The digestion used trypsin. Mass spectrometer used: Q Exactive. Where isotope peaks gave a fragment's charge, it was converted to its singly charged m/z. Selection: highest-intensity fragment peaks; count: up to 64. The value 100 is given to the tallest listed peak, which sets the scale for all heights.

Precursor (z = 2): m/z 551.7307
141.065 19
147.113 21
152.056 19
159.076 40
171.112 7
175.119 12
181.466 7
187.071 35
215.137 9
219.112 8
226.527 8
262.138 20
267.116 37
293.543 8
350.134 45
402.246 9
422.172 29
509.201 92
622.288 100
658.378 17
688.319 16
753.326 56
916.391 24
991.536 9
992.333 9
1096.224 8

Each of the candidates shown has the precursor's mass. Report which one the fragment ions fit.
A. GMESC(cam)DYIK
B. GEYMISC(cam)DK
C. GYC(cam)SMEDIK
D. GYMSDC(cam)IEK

GEYMISC(cam)DK (B).

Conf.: 99%
Ion assignments: y1 147.11, a2 159.08, b2 187.07, y2 262.14, b3 350.13, y3 422.17, y4 509.20, y5 622.29, y6 753.33, y7 916.39